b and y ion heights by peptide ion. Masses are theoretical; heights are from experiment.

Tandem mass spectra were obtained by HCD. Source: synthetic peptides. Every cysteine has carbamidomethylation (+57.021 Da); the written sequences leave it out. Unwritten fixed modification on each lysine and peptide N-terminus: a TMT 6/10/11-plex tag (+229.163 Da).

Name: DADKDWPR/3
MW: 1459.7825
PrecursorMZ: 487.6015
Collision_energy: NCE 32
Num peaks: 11
175.119 10 y1
272.172 4 y2
345.197 3 b1
444.763 2 b4 2+
458.251 44 y3
465.772 10 y5 2+
502.277 100 b5 2+
531.261 8 b3
558.804 7 y7 2+
595.316 14 b6 2+
643.843 4 b7 2+

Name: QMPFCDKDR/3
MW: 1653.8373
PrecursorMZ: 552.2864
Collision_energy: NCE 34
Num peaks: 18
120.081 2 F immonium
175.119 100 y1
290.146 2 y2
324.206 82 y3 2+
358.229 53 b1
381.719 7 y4 2+
461.734 2 y5 2+
489.269 72 b2
583.795 35 y7 2+
647.404 5 y3
649.315 33 y8 2+
683.357 9 b7 2+
733.390 13 b4
740.870 97 b8 2+
922.461 3 y5
1008.448 19 b6
1166.583 7 y7
1297.623 2 y8

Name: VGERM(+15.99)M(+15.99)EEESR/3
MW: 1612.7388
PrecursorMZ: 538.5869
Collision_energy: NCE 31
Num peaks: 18
175.119 13 y1
262.151 100 y2
329.239 5 b1
336.206 12 b4 2+
391.194 8 y3
398.661 1 y6 2+
409.723 2 b5 2+
472.178 1 y7 2+
515.303 6 b3
520.236 8 y4
547.762 4 b7 2+
550.229 2 y8 2+
612.284 6 b8 2+
643.261 2 y10 2+
649.279 6 y5
676.805 30 b9 2+
720.321 5 b10 2+
796.314 2 y6

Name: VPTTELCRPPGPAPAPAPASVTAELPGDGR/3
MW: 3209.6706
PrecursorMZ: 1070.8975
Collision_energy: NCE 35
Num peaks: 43
175.119 13 y1
232.140 100 y2
329.239 94 b1
347.167 3 y3
404.189 2 y4
501.242 19 y5
593.826 4 b8 2+
614.326 21 y6
628.387 3 b4
719.370 3 y15 2+
743.368 4 y7
757.429 7 b5
803.435 5 b13 2+
814.405 6 y8
870.513 5 b6
887.480 6 b15 2+
915.453 8 y9
964.497 3 y21 2+
971.525 12 b17 2+
1013.024 12 y22 2+
1014.521 3 y10
1030.544 5 b7
1055.569 4 b19 2+
1091.074 4 y23 2+
1099.085 3 b20 2+
1101.553 5 y11
1171.089 4 y24 2+
1172.591 4 y12
1186.645 2 b8
1227.632 7 y25 2+
1234.662 3 b23 2+
1269.643 14 y13
1299.183 6 b24 2+
1340.680 3 y14
1342.677 4 y27 2+
1355.725 2 b25 2+
1393.201 3 y28 2+
1437.733 13 y15
1441.727 81 y29 2+
1490.276 3 b28 2+
1518.787 5 b29 2+
1605.823 12 y17
1830.934 4 y20

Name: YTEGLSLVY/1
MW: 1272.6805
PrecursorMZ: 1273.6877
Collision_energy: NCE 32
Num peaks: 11
281.150 1 y2
393.234 29 b1
394.234 12 y3
494.281 18 b2
623.324 34 b3
680.345 44 b4
793.429 39 b5
880.461 56 b6
881.461 100 y8
993.545 25 b7
1092.614 12 b8

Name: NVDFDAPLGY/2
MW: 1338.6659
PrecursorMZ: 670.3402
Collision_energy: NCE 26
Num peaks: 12
182.081 4 y1
239.103 6 y2
352.187 1 y3
449.239 24 y4
520.277 3 y5
558.308 5 b3
705.377 2 b4
820.404 30 b5
891.441 100 b6
988.494 1 b7
1101.578 10 b8
1158.599 6 b9

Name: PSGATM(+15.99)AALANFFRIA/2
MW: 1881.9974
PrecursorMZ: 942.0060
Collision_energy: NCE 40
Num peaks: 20
203.139 15 y2
327.223 5 b1
359.240 33 y3
414.255 85 b2
471.276 82 b3
506.309 28 y4
542.314 100 b4
547.311 5 y10 2+
643.361 77 b5
653.377 26 y5
767.420 31 y6
790.397 13 b6
838.457 41 y7
840.940 5 b14 2+
861.434 21 b7
932.471 38 b8
951.541 26 y8
1022.578 38 y9
1045.555 8 b9
1093.615 67 y10

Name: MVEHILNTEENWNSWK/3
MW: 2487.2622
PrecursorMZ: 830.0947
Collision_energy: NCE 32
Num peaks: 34
361.211 4 b1
363.694 100 b4 2+
376.276 48 y1
420.236 48 b5 2+
460.279 7 b2
476.778 23 b6 2+
533.799 34 b7 2+
562.355 35 y2
584.323 15 b8 2+
589.322 40 b3
648.845 25 b9 2+
649.387 53 y3
713.366 33 b10 2+
726.381 69 b4
763.430 66 y4
770.387 36 b11 2+
839.465 37 b5
863.427 10 b12 2+
920.448 3 b13 2+
949.509 27 y5
952.549 23 b6
963.964 3 b14 2+
1063.552 21 y6
1064.537 9 y15 2+
1066.592 9 b7
1167.639 3 b8
1192.595 16 y7
1296.682 5 b9
1321.637 8 y8
1422.685 6 y9
1425.724 4 b10
1536.728 8 y10
1539.767 4 b11
1649.812 3 y11

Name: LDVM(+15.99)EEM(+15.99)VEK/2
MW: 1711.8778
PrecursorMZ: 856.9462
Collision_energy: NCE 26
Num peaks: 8
343.254 33 b1
376.276 67 y1
458.281 100 b2
505.318 33 y2
557.350 33 b3
833.428 17 b5
962.470 17 b6
1255.611 17 y8

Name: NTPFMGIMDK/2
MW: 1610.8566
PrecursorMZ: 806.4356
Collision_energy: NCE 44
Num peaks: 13
344.213 86 b1
376.276 100 y1
445.261 40 b2
491.303 14 y2
622.343 23 y3
689.382 18 b4
735.427 5 y4
820.422 9 b5
877.444 14 b6
923.489 9 y6
990.528 3 b7
1070.558 5 y7
1167.610 7 y8